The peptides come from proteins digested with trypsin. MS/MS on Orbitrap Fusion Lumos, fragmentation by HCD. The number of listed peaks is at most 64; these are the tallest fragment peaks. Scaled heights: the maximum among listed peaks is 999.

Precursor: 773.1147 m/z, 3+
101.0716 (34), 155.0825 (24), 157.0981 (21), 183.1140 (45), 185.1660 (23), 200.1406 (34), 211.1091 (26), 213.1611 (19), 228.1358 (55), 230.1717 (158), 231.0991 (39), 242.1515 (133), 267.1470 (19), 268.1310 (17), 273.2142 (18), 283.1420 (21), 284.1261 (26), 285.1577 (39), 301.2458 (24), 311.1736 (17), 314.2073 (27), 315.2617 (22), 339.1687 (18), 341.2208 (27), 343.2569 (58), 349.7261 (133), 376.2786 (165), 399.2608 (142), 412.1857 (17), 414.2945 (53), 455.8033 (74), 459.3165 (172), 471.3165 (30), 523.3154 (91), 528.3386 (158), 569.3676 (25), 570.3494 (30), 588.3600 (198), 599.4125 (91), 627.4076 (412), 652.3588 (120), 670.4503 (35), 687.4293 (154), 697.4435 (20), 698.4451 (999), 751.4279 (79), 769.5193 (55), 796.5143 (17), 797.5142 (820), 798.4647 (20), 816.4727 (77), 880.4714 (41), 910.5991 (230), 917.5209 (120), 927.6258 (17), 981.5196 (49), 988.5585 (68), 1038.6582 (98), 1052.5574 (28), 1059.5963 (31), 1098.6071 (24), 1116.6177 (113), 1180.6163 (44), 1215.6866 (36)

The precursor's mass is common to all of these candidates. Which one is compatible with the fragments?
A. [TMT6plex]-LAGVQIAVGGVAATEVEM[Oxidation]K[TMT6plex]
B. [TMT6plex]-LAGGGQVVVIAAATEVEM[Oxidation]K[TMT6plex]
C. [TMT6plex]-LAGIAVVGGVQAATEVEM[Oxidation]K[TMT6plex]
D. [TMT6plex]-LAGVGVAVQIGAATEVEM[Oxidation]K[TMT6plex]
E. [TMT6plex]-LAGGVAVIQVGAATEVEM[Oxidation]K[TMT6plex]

E. Totals of matched b and y ions: 12 for A, 11 for B, 11 for C, 13 for D and 17 for E.

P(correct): 0.99
Explained peaks: immonium Q (101.0716) | internal GV (157.0981) | internal VI-CO (185.1660) | internal QV-CO (200.1406) | internal VI (213.1611) | internal QV (228.1358) | whole tag (230.1717) | internal TE (231.0991) | internal IQ (242.1515) | internal QVG (285.1577) | a1 (315.2617) | internal VIQ (341.2208) | b1 (343.2569) | y1 (376.2786) | b2 (414.2945) | y2-CH4SO (459.3165) | b3 (471.3165) | y2 (523.3154) | b4 (528.3386) | y3-CH4SO (588.3600) | a5 (599.4125) | b5 (627.4076) | y3 (652.3588) | a6 (670.4503) | y4-CH4SO (687.4293) | b6 (698.4451) | y4 (751.4279) | a7 (769.5193) | b7 (797.5142) | y5-CH4SO (816.4727) | y5 (880.4714) | b8 (910.5991) | y6-CH4SO (917.5209) | y6 (981.5196) | y7-CH4SO (988.5585) | b9 (1038.6582) | y7 (1052.5574) | y8-CH4SO (1059.5963) | y9-CH4SO (1116.6177) | y9 (1180.6163) | y10-CH4SO (1215.6866)